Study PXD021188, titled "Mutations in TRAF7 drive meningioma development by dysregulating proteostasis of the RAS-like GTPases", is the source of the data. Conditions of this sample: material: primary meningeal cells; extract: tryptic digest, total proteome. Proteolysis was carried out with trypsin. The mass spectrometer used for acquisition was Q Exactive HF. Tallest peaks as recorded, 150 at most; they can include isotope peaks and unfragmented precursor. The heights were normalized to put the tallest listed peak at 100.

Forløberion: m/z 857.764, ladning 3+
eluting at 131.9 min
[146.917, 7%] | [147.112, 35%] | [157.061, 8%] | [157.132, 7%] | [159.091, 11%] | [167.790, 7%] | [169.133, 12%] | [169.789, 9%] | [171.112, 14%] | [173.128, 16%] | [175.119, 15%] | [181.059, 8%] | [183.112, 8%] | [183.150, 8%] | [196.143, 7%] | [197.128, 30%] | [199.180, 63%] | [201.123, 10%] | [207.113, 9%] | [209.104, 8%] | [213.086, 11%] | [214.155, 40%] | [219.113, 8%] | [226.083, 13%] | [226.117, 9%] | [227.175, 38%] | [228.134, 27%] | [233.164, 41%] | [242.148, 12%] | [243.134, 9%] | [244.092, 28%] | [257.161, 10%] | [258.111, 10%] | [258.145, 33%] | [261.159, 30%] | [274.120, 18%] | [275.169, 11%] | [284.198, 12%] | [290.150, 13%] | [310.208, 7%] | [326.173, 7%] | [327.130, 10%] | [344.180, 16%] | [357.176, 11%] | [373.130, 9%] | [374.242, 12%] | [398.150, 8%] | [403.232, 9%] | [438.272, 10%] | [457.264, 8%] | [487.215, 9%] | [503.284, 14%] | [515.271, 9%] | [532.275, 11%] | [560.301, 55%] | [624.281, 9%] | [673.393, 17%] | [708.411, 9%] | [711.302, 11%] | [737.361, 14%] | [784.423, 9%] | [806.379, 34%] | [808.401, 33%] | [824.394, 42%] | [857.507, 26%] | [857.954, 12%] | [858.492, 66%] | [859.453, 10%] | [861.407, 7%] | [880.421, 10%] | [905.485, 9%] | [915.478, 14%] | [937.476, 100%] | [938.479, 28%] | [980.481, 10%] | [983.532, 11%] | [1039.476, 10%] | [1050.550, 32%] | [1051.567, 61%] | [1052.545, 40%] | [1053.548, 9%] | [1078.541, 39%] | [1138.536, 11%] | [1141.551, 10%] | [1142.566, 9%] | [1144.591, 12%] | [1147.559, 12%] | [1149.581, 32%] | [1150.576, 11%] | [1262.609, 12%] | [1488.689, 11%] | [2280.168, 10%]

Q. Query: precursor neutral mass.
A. Result 2570.270 Da; calc: (m/z − 1.00728) × 3.

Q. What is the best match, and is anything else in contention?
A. [+42.0106]-MELAHSLLLNEEAYNQLGEVQK - secure, 99%

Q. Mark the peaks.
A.
937.476 b8
560.301 y5
824.394 b7
1078.541 y9
147.112 y1
806.379 b7-H2O
258.145 y2-NH3
1050.550 b9
1149.581 y10
938.479 b8 isotope
673.393 y6
915.478 y8
503.284 y4
1147.559 b10-NH3
374.242 y3
1150.576 y10 isotope
711.302 b6
357.176 internal LNE
275.169 y2
257.161 y2-H2O
624.281 b5
243.134 y4-H2O^2+
784.423 y7-NH3
487.215 b4

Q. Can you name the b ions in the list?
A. b4, b5, b6, b7, b8 and b9.

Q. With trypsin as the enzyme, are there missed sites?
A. None present.